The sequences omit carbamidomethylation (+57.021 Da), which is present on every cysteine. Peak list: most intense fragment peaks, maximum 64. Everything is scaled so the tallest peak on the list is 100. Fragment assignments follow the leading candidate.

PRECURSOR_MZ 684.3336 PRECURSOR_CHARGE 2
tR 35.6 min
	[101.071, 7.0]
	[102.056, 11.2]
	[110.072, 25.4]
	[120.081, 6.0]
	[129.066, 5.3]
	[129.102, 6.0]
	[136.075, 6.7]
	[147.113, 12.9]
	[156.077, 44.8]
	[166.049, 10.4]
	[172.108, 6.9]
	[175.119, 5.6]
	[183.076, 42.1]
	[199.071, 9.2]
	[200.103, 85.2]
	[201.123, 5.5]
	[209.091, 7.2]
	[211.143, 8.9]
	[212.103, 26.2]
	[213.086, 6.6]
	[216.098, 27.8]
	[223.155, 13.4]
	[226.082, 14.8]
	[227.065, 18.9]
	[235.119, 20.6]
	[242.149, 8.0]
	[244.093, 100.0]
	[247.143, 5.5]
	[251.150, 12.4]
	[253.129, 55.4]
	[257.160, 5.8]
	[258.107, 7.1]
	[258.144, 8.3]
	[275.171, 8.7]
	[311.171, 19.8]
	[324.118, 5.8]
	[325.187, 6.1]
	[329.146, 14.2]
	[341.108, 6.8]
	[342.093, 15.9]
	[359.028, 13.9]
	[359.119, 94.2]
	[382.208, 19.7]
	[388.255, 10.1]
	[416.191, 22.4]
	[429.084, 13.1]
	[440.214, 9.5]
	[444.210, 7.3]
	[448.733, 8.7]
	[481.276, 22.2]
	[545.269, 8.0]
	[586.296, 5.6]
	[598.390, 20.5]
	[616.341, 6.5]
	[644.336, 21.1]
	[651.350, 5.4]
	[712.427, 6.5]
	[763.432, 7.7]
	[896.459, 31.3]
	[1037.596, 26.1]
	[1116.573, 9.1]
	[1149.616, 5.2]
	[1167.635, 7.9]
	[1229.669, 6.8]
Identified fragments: 156.077: y1; 253.129: y2; 416.191: y3; 586.296: y5; 896.459: y8; 448.733: y8^2; 244.093: b2; 359.119: b3; 235.119: y2-18; 226.082: b2-18; 227.065: b2-17; 341.108: b3-18; 342.093: b3-17; 216.098: a2; 211.143: internal-IP; 212.103: internal-PN; 311.171: internal-PNV; 325.187: internal-IPN; 382.208: internal-PNVA; 440.214: internal-DIPN; 481.276: internal-PNVAV; 644.336: internal-PNVAVY; 102.056: immonium E; 110.072: immonium H; 136.075: immonium Y
Top candidate: NEDIPNVAVYPH 99%
Modifications: none
Formula: C61H90N16O20
Calculated mass: 1366.6517 Da
Precursor mass error: +0.7 ppm
Intensity explained: 58%
Bond coverage: 7 of 11
Taxon: Homo sapiens
Measured neutral mass: 1366.653 Da

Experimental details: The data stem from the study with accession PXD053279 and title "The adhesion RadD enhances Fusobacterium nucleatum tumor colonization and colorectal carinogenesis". Sample organism: Homo sapiens. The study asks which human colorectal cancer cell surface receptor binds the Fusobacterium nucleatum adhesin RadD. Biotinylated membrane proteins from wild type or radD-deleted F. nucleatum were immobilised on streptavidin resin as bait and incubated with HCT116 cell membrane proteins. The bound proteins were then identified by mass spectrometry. Conditions of this sample: strain: HCT116 (prey membrane proteins); material: streptavidin pull-down eluate; genotype: radD deletion F. nucleatum bait; treatment: bait: biotinylated F. nucleatum membrane proteins. Proteins were proteolysed with trypsin. For these measurements the instrument was Q Exactive HF and fragmentation was done by HCD.